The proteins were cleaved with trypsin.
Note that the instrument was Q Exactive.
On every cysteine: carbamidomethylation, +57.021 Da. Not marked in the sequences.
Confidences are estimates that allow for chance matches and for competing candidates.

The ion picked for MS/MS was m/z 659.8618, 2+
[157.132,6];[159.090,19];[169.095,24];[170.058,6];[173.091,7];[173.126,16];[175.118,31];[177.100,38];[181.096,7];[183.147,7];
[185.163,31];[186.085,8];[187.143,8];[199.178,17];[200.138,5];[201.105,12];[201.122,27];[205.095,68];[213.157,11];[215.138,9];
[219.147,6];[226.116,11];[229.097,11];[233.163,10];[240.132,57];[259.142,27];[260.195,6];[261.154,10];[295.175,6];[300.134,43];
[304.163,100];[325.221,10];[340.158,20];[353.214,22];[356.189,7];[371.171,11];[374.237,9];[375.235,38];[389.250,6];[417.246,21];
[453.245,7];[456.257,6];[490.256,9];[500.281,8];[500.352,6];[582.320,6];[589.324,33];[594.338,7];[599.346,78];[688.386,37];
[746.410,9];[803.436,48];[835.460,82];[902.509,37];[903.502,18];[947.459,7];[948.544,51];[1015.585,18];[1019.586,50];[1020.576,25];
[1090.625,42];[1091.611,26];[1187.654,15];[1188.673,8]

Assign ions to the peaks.
175.12 = y_1 +R | 375.24 = y_3 +TV | 490.26 = y_4 +D | 589.32 = y_5 +V | 688.39 = y_6 +V | 835.46 = y_7 +F | 948.54 = y_8 +L | 1019.59 = y_9 +A | 1090.63 = y_10 +A | 1187.65 = y_11 +P | 594.34 = y_11++ | 229.10 = b_2 +MP | 300.13 = b_3 +A | 371.17 = b_4 +A | 201.11 = a_2 | 240.13 = internal PAA | 353.21 = internal PAAL | 500.28 = internal PAALF | 599.35 = internal PAALFV

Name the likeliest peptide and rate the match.
MPAALFVVDTVR
Probability: 99%
Lower-ranked matches: none

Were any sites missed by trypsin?
Zero missed sites.

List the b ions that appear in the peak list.
b2, b3 and b4.

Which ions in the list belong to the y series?
y1, y3, y4, y5, y6, y7, y8, y9, y10 and y11.

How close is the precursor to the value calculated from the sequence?
The m/z calculates to 659.8630, so the error is -1.9 ppm.